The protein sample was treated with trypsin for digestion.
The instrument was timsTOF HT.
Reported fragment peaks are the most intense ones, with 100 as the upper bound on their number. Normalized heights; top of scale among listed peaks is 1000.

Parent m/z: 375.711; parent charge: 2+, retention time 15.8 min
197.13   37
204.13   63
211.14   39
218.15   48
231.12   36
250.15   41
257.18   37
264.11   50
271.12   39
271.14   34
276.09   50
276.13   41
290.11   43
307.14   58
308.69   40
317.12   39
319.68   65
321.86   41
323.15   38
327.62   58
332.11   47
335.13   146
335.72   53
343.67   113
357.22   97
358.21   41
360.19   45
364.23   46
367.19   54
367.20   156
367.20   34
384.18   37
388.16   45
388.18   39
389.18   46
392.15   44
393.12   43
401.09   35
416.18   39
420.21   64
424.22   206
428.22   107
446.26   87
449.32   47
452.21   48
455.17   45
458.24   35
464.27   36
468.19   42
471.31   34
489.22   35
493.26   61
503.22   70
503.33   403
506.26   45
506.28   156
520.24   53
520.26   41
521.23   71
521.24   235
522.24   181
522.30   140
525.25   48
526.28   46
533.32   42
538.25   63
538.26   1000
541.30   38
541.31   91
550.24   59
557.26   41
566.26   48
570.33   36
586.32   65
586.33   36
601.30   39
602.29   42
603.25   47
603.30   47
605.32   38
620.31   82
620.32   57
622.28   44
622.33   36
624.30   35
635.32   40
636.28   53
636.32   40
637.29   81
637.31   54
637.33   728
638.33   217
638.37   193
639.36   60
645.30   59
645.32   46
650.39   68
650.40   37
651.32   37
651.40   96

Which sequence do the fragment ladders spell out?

Precursor record: m/z 375.711 | charge 2+ | neutral mass 749.407 Da.

y ladder, read from the C-terminal end, beginning with water plus a proton (19.018):
y2 204.13: +185.11 = a gap consistent with G + K
y3 367.20: +163.07 = Y
y4 424.22: +57.02 = G
y5 538.26: +114.04 = N
y6 637.33: +99.07 = V
Difference between MH+ and the last y ion: 113.08 = L/I

Combined: LVNGY<185.11>. These steps give only the mass of each gap. Leu and Ile weigh the same, so both are written L.

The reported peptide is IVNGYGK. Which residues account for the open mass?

The gap of 185.11 is GK, calculated 185.116.
Whole peptide: calculated 749.407 Da, measured 749.407.

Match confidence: confident
Assigned peaks:
y2: 204.13
VNG internal: 271.14
y3: 367.20
y4: 424.22
y5-NH3: 521.24
y5: 538.26
y6-NH3: 620.31
y6: 637.33